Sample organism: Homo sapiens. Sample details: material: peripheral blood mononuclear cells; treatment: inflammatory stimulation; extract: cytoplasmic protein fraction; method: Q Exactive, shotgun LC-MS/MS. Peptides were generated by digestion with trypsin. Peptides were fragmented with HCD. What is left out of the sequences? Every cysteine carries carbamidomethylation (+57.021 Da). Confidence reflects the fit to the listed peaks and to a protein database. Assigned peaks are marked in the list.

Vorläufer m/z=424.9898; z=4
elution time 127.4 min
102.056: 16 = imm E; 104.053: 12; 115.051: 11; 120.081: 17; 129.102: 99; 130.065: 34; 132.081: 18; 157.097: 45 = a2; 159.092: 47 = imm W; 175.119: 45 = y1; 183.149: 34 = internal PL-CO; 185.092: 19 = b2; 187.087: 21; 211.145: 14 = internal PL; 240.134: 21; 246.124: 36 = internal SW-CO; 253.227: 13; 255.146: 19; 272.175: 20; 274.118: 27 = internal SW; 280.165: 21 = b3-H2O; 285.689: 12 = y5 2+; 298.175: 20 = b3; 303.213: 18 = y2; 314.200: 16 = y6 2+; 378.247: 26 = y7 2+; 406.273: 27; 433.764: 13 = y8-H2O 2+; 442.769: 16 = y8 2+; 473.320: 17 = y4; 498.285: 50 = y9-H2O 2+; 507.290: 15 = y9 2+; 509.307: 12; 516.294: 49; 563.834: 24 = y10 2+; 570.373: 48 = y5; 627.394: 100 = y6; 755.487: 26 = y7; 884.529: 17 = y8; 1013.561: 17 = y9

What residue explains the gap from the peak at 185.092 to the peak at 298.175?
Taking the difference yields 113.083, in agreement with leucine or isoleucine (L/I), residue mass 113.084.

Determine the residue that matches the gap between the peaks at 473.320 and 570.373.
Taking the difference yields 97.053, in agreement with proline (P), residue mass 97.053.

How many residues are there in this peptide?
15 residues in total.

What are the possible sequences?
SPLSWIEEKGPGLKR, 0.99

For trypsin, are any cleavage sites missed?
2, C-terminal to K9 and K14.